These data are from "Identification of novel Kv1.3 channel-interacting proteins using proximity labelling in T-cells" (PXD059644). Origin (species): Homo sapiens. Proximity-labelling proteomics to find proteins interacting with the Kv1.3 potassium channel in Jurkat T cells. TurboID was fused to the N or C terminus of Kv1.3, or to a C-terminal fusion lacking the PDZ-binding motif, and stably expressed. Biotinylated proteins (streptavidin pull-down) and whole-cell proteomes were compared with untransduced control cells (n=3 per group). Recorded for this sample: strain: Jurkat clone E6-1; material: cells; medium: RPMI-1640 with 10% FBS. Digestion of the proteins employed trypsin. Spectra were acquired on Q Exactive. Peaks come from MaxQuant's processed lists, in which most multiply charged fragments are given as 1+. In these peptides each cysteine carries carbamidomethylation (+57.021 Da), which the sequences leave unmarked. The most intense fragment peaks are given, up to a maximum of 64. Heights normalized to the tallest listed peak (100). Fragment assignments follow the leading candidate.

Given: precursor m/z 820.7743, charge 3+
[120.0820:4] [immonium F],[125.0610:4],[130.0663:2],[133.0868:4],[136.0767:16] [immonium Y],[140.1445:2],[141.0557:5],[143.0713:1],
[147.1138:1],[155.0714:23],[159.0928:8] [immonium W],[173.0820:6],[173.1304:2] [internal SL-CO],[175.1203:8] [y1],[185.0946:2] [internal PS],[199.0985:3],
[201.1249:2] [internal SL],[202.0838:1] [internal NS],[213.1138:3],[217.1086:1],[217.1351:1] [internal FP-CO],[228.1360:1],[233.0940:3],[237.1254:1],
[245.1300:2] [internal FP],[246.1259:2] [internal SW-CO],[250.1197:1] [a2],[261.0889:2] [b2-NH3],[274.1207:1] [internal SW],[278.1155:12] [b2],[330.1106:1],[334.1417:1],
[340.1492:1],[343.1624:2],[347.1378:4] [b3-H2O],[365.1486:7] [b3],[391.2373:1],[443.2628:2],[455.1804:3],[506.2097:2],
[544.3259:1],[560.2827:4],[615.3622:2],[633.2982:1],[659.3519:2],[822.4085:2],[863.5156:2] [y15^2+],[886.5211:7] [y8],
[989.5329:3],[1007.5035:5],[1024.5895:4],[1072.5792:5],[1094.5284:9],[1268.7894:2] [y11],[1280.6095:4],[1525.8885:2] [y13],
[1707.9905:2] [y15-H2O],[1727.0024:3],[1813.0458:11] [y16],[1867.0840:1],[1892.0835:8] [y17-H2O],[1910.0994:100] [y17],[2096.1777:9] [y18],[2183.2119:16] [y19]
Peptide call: YNSWPSSLQELLRPTFPGVIR
Est. probability: 90%
Mods: none
Chemical formula: C114H174N30O31
Calculated mass: 2459.2961 Da
Precursor mass error: +2.0 ppm
Matched intensity: 66%
Cleavages seen: 9 of 20
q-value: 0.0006
Source protein: UDP-glucose:glycoprotein glucosyltransferase 1 (UGGT1, Q9NYU2)
Organism: Homo sapiens
Neutral mass: 2459.301 Da
Order not fixed by the main ion series: Y1-N2, S7-L8, Q9-E10, L11-R13, P14-I20